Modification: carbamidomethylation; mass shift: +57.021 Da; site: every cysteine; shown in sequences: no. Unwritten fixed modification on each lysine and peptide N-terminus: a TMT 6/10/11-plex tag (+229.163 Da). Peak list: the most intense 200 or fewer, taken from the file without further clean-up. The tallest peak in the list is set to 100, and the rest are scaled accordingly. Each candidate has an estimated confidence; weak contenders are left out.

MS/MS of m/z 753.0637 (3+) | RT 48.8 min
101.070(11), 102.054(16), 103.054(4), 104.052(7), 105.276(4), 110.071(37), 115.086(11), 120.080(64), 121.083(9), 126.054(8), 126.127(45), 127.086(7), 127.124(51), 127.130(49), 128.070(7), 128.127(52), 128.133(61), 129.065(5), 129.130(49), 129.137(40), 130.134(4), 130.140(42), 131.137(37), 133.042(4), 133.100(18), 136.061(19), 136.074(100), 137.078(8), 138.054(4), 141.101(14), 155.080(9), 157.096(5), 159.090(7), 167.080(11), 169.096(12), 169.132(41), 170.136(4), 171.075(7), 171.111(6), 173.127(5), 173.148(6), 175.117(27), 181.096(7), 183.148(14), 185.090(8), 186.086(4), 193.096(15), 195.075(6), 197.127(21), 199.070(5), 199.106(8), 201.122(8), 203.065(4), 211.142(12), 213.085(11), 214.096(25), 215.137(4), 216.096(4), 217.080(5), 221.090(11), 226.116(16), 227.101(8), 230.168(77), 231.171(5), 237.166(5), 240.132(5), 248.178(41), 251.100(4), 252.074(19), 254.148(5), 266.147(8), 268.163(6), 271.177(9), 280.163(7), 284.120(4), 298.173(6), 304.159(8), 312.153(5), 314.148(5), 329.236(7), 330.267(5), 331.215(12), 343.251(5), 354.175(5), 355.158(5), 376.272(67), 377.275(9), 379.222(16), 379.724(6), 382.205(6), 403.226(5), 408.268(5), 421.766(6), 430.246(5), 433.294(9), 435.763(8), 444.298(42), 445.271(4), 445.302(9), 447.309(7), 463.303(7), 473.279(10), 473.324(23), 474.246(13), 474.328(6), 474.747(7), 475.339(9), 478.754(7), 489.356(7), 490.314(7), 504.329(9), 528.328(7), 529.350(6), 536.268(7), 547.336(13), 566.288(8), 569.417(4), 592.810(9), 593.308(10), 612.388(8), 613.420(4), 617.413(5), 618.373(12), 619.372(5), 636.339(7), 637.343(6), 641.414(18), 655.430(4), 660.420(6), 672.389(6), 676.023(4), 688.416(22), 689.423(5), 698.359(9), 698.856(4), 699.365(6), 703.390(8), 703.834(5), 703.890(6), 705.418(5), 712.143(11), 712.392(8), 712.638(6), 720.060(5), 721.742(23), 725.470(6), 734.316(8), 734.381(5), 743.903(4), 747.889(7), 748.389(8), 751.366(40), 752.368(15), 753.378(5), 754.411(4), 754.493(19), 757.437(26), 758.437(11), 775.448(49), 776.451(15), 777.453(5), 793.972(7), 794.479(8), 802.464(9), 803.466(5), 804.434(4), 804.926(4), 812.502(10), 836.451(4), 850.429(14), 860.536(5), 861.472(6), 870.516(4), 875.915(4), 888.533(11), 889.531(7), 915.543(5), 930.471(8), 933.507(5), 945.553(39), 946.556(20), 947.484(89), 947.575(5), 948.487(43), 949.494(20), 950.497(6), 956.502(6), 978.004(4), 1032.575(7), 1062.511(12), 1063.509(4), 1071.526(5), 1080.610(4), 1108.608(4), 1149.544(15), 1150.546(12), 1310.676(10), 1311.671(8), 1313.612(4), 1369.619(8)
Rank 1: TLPFSLGYSDPVGQYVER, probability 0.99
PTMs: only the fixed ones | Molecular formula: C101[13C]4H158N23[15N]O31 | Explained intensity: 53% | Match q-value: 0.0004 | Species: Danio rerio | Precursor neutral mass: 2256.169 Da
Peak assignments: [(101.070, "imm. Q"), (102.054, "imm. E"), (120.080, "imm. F"), (121.083, "imm. F isotope"), (126.127, "reporter"), (127.124, "reporter"), (127.130, "reporter"), (128.127, "reporter"), (128.133, "reporter"), (129.130, "reporter"), (129.137, "reporter"), (130.134, "reporter"), (130.140, "reporter"), (131.137, "reporter"), (136.074, "imm. Y"), (137.078, "imm. Y isotope"), (175.117, "y1"), (230.168, "intact tag"), (231.171, "intact tag isotope"), (254.148, "internal PVG"), (304.159, "y2"), (312.153, "internal DPV"), (331.215, "b1"), (382.205, "internal PVGQ"), (403.226, "y3"), (444.298, "b2"), (445.302, "b2 isotope"), (474.246, "y8++"), (474.747, "y8++ isotope"), (566.288, "y4"), (660.420, "a4"), (688.416, "b4"), (689.423, "b4 isotope"), (751.366, "y6"), (752.368, "y6 isotope"), (753.378, "y6 2nd isotope"), (757.437, "b5-H2O"), (758.437, "b5-H2O isotope"), (775.448, "b5"), (776.451, "b5 isotope"), (777.453, "b5 2nd isotope"), (850.429, "y7"), (860.536, "a6"), (870.516, "b6-H2O"), (888.533, "b6"), (889.531, "b6 isotope"), (945.553, "b7"), (946.556, "b7 isotope"), (947.484, "y8"), (948.487, "y8 isotope"), (949.494, "y8 2nd isotope"), (950.497, "y8 3rd isotope"), (1062.511, "y9"), (1063.509, "y9 isotope"), (1108.608, "b8"), (1149.544, "y10"), (1150.546, "y10 isotope"), (1310.676, "b10"), (1311.671, "b10 isotope"), (1369.619, "y12")]

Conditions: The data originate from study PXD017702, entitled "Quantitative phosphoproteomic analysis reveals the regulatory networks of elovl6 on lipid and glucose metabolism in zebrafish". The sample was taken from Danio rerio. The digest was prepared with trypsin. Run on Q Exactive Plus, fragmented with HCD.